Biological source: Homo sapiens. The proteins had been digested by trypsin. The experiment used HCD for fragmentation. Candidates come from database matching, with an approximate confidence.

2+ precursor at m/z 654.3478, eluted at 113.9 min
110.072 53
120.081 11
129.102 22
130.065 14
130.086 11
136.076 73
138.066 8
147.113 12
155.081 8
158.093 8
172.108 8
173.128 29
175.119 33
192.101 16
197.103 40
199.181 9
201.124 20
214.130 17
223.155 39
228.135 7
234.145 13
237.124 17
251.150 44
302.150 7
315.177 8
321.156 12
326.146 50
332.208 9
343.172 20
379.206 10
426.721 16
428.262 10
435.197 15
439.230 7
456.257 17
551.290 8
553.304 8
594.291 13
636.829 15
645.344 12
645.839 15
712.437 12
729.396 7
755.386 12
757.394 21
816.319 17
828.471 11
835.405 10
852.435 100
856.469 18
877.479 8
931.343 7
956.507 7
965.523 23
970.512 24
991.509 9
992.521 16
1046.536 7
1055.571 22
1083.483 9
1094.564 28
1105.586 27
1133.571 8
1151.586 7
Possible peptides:
- GRELPGFVNYR (prob. 99%)
Modified residues: none
Monoisotopic mass: 1306.6782 Da
Precursor error: +2.2 ppm
Intensity explained: 59%
Cleavages seen: 8 of 10
Source protein: Interferon-induced GTP-binding protein Mx1 (MX1, P20591)
Location: 442-452
Protein's organism: Homo sapiens
Precursor neutral mass: 1306.681 Da
Stretches of unproven order: G1-R2, G6-F7
Ion assignments:
110.072 53 none
120.081 11 Imm-F
129.102 22 none
130.065 14 none
130.086 11 none
136.076 73 Imm-Y
138.066 8 none
147.113 12 none
155.081 8 internal PG
158.093 8 y1-NH3
172.108 8 none
173.128 29 none
175.119 33 y1
192.101 16 none
197.103 40 b2-NH3
199.181 9 none
201.124 20 none
214.130 17 b2
223.155 39 none
228.135 7 none
234.145 13 none
237.124 17 none
251.150 44 none
302.150 7 internal PGF
315.177 8 a3
321.156 12 y2-NH3
326.146 50 b3-NH3
332.208 9 none
343.172 20 b3
379.206 10 b7(2+)
426.721 16 y7(2+)
428.262 10 a4
435.197 15 y3-NH3
439.230 7 b4-NH3
456.257 17 b4
551.290 8 y4
553.304 8 b5
594.291 13 none
636.829 15 none
645.344 12 precursor-H2O(2+)
645.839 15 precursor-NH3(2+)
712.437 12 none
729.396 7 none
755.386 12 y6
757.394 21 b7
816.319 17 none
828.471 11 a8
835.405 10 y7-NH3
852.435 100 y7
856.469 18 b8
877.479 8 none
931.343 7 none
956.507 7 none
965.523 23 y8
970.512 24 b9
991.509 9 none
992.521 16 none
1046.536 7 none
1055.571 22 none
1083.483 9 none
1094.564 28 y9
1105.586 27 a10
1133.571 8 b10
1151.586 7 none